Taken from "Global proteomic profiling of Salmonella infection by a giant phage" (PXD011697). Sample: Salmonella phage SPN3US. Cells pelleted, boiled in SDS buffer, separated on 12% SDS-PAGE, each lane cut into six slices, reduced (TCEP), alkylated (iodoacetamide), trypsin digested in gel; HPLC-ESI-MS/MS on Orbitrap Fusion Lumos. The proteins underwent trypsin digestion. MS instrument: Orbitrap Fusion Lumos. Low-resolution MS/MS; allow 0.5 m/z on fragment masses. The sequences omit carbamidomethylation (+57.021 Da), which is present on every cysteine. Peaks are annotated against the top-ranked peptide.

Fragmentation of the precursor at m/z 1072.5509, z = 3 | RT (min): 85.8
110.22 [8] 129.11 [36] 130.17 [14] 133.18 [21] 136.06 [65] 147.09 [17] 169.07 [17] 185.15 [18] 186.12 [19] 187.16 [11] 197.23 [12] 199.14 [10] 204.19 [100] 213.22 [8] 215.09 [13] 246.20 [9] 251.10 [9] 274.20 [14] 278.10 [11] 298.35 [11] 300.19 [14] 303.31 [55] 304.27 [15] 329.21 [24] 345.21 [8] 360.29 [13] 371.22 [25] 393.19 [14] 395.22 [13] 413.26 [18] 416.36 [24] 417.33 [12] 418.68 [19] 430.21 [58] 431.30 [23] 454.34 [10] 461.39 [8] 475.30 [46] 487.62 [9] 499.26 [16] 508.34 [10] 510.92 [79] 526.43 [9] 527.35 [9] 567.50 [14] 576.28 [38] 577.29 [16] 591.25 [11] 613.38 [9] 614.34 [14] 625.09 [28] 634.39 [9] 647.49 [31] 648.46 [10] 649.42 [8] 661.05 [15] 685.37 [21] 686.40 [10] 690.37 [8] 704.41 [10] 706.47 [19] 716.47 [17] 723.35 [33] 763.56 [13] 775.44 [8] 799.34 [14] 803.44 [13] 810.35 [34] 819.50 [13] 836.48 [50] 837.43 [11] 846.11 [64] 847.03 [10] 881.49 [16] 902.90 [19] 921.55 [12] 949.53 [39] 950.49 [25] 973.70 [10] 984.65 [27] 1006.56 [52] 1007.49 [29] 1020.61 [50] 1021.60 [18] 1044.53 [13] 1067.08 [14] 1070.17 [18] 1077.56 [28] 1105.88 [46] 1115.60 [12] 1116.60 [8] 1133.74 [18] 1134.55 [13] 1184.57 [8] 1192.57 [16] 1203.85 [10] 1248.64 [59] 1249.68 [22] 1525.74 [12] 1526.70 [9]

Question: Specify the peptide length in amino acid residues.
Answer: 30 residues.

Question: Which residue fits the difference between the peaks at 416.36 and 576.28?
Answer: For a gap of 159.92, the match is cysteine (C) with carbamidomethylation, with residue mass 160.03.

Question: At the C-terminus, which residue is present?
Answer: Lysine (K).

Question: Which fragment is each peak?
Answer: 129.11 = y1-H2O, 136.06 = Imm-Y, 147.09 = y1, 186.12 = y2-H2O, 204.19 = y2, 246.20 = a3, 274.20 = b3, 303.31 = y3, 416.36 = y4, 430.21 = b4, 431.30 = b4 13C, 475.30 = b9++, 499.26 = a5, 510.92 = b10++, 567.50 = b11++, 576.28 = y5, 577.29 = y5 13C, 625.09 = b12++, 647.49 = y6, 648.46 = y6 13C, 661.05 = y12++, 723.35 = b7, 763.56 = b14++, 810.35 = y7, 836.48 = b8, 837.43 = b8 13C, 846.11 = y16++, 902.90 = y17++, 921.55 = a9, 949.53 = b9, 950.49 = b9 13C, 984.65 = y18++, 1006.56 = y9, 1007.49 = y9 13C, 1020.61 = b10, 1021.60 = b10 13C, 1070.17 = b20++, 1077.56 = y10, 1105.88 = b21++, 1133.74 = b11, 1134.55 = b11 13C, 1192.57 = y11, 1203.85 = b23++, 1248.64 = b12, 1249.68 = b12 13C, 1525.74 = b14, 1526.70 = b14 13C

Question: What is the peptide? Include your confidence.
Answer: GSERPPVLLALDYNPTGDKDAPVYACLVGK 99%